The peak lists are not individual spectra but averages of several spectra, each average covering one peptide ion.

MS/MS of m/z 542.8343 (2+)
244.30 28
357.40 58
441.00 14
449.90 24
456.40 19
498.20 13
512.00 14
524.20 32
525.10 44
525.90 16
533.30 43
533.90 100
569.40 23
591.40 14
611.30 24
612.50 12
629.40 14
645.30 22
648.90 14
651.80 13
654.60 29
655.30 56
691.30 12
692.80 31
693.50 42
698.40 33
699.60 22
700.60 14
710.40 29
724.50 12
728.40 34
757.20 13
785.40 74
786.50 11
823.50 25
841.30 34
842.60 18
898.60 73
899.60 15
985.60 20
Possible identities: {"VSLSELVLPK": "very strong, 99%"}
Calculated monoisotopic mass: 1083.6540 Da
Organism: Schizosaccharomyces pombe
Matched peaks:
244.30 → y2
357.40 → y3
449.90 → y8^2
456.40 → y4
498.20 → b5-H2O
533.90 → precursor-H2O^2
569.40 → y5
611.30 → b6-H2O
629.40 → b6
698.40 → y6
710.40 → b7-H2O
728.40 → b7
785.40 → y7
786.50 → y7 M+1
823.50 → b8-H2O
841.30 → b8
898.60 → y8
899.60 → y8 M+1
985.60 → y9

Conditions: The origin of the sample is Schizosaccharomyces pombe. Fragmentation by CID. Fragment tolerance: 0.5 m/z.